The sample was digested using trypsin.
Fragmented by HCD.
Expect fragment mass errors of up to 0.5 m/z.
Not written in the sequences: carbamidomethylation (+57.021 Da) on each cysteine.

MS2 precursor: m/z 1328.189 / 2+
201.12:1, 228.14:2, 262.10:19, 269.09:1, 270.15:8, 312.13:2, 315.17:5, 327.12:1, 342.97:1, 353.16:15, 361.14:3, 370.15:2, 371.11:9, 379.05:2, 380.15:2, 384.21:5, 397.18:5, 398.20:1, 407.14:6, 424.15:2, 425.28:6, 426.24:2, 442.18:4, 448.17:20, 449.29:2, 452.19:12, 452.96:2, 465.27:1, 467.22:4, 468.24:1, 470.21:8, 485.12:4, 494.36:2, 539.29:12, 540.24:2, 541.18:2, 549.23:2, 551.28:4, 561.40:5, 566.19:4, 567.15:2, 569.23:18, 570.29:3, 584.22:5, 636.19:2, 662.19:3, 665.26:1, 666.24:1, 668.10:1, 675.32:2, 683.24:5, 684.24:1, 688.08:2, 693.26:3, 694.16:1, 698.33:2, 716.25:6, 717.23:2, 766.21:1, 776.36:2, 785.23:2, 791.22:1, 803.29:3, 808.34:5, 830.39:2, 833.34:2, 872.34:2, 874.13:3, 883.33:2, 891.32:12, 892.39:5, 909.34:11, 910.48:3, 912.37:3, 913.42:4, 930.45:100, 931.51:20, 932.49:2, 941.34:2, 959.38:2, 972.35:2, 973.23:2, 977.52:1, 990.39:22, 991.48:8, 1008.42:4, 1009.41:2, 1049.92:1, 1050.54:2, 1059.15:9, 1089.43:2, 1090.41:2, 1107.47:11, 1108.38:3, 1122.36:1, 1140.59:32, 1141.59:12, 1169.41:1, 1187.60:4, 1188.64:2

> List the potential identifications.
[Gln->pyro-Glu]-QISINPGDTVVFSSSPIPGNTISVSR
Posterior probability: 99%

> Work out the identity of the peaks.
y_2+ at 262.10 | y_3+ at 361.14 | y_4+ at 448.17 | y_5+ at 561.40 | y_6+ at 662.19 | y_9+ at 930.45 | y_11+ at 1140.59 | y_21++ at 1059.15 | b_4+ at 425.28 | b_5+ at 539.29 | b_6+ at 636.19 | b_7+ at 693.26 | b_8+ at 808.34 | b_9+ at 909.34 | b_10+ at 1008.42 | b_11+ at 1107.47 | y_9-H2O+ at 912.37 | y_9-NH3+ at 913.42 | b_4-H2O+ at 407.14 | b_9-H2O+ at 891.32 | b_10-H2O+ at 990.39 | b_11-H2O+ at 1089.43 | b_11-NH3+ at 1090.41 | a_4+ at 397.18 | b_4+ isotope at 426.24 | y_4+ isotope at 449.29 | b_5+ isotope at 540.24 | b_7+ isotope at 694.16 | b_9+ isotope at 910.48 | y_9+ isotope at 931.51 | b_10+ isotope at 1009.41 | b_11+ isotope at 1108.38 | y_11+ isotope at 1141.59

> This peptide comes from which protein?
Ribonuclease J1 (rnjA, Q45493), residues 318 to 343.